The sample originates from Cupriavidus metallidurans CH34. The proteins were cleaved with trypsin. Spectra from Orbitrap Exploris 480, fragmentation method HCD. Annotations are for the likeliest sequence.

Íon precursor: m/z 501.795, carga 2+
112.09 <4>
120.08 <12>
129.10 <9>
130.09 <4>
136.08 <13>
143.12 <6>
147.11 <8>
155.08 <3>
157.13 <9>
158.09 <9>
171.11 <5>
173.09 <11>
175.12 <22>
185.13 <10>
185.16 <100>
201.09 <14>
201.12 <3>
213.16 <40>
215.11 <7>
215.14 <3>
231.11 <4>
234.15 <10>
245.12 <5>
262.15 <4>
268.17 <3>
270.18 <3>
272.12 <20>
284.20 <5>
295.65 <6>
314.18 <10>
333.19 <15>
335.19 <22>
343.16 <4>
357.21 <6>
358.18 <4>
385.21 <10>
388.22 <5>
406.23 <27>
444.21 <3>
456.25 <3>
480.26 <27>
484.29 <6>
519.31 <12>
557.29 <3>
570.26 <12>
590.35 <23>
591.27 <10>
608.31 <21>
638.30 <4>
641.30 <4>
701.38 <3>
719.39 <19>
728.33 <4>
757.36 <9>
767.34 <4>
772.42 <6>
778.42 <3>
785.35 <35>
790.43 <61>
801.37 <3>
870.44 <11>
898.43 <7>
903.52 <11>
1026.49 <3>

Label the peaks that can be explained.
* 147.11 = y1
* 234.15 = y2
* 335.19 = y3
* 406.23 = y4
* 519.31 = y5
* 590.35 = y6
* 719.39 = y7
* 790.43 = y8
* 903.52 = y9
* 213.16 = b2
* 284.20 = b3
* 129.10 = y1-H2O
* 130.09 = y1-NH3
* 388.22 = y4-H2O
* 701.38 = y7-H2O
* 772.42 = y8-H2O
* 185.16 = a2
* 155.08 = int(AT-H2O)
* 157.13 = int(LA-CO)
* 173.09 = int(AT)
* 185.13 = int(LA)
* 201.09 = int(AE)
* 272.12 = int(AEA)
* 357.21 = int(AIAT)
* 385.21 = int(LAEA)

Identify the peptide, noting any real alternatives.
VLAEAIATSK
Conf.: secure